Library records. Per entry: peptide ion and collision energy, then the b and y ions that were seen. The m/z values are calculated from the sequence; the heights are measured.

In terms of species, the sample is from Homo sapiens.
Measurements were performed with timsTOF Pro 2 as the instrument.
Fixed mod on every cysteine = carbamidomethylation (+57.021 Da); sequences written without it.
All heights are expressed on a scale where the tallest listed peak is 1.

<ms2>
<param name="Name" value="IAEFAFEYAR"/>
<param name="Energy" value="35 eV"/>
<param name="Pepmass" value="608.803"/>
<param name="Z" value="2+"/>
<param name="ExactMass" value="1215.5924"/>
<moz>314.17 409.22 461.24 532.28 538.26 685.33 756.37 903.44 1032.48 1103.52</moz>
<relInt>0.27 0.27 0.08 0.04 0.37 0.65 0.85 1.00 0.65 0.39</relInt>
<annotation>"b3" "y3" "b4" "b5" "y4" "y5" "y6" "y7" "y8" "y9"</annotation>
</ms2>

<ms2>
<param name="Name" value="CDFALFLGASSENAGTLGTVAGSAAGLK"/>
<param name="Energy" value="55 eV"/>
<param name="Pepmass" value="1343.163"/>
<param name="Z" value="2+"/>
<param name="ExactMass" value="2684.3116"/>
<moz>317.22 459.29 494.17 546.32 603.35 607.25 674.38 754.32 773.45 874.50 931.52 995.47 1082.50 1202.67 1273.71</moz>
<relInt>1.00 0.87 0.99 0.51 0.48 0.53 0.57 0.57 0.51 0.70 0.93 0.57 0.27 0.43 0.90</relInt>
<annotation>"y3" "y5" "b4" "y6" "y7" "b5" "y8" "b6" "y9" "y10" "y11" "b9" "b10" "y14" "y15"</annotation>
</ms2>

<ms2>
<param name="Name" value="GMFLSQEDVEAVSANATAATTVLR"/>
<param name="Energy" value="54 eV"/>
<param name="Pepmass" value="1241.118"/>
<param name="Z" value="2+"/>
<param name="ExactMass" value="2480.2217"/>
<moz>336.14 449.22 488.32 536.25 589.37 660.40 664.31 731.44 793.35 832.49 908.38 1007.45 1017.57 1088.61 1136.49 1175.64 1207.53 1274.71 1306.60 1345.74 1393.63 1464.67 1474.79 1573.85</moz>
<relInt>0.58 0.77 0.85 0.51 0.66 0.45 0.68 0.71 0.58 0.82 0.44 0.68 0.41 1.00 0.20 0.58 0.25 0.51 0.54 0.43 0.50 0.55 0.43 0.16</relInt>
<annotation>"b3" "b4" "y4" "b5" "y5" "y6" "b6" "y7" "b7" "y8" "b8" "b9" "y10" "y11" "b10" "y12" "b11" "y13" "b12" "y14" "b13" "b14" "y15" "y16"</annotation>
</ms2>